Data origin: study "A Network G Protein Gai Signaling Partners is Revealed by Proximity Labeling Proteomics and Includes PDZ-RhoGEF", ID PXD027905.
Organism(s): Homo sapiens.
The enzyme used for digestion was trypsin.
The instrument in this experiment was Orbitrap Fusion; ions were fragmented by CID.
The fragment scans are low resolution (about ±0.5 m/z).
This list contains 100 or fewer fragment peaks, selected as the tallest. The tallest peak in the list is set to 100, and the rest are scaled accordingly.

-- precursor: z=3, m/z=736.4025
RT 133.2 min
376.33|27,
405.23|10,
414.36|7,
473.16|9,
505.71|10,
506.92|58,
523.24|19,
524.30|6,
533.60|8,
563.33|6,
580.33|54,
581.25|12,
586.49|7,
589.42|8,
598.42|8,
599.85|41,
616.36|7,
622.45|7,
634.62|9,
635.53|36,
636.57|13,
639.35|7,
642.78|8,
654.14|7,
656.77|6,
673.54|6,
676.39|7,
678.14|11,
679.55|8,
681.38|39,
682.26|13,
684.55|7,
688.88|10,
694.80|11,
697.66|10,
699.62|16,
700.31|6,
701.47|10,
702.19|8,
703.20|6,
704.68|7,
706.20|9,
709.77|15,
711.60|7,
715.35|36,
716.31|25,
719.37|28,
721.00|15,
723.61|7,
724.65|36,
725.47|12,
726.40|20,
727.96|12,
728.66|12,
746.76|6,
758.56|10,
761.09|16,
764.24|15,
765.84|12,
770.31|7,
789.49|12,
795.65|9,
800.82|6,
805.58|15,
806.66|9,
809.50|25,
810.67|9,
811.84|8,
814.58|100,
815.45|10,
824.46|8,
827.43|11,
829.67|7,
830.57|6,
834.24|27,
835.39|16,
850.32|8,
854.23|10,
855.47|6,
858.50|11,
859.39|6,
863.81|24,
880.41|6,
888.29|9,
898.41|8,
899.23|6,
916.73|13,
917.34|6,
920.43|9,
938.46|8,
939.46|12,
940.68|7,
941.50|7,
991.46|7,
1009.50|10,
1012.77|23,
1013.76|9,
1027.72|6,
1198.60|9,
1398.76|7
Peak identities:
376.33  y1
523.24  y2
580.33  y3
681.38  y4
809.50  y5
405.23  y5^2
938.46  y6
1009.50  y7
598.42  y8^2
506.92  b9^2
599.85  b10^2
635.53  b11^2
1398.76  b12
764.24  b13^2
814.58  b14^2
916.73  b16^2
563.33  y3-NH3
991.46  y7-H2O
805.58  b14-H2O^2
524.30  y2 M+1
581.25  y3 M+1
682.26  y4 M+1
810.67  y5 M+1
Sequence: (tmt)-AAALATVNAWAEQTGM(ox)K(tmt)
Confidence: confident, 99%
Also possible: none close
Calculated monoisotopic mass: 2206.1822 Da | Error: +1.6 ppm | Bond coverage: 8 of 16 | Species: Homo sapiens | Order taken from the database: A1-A9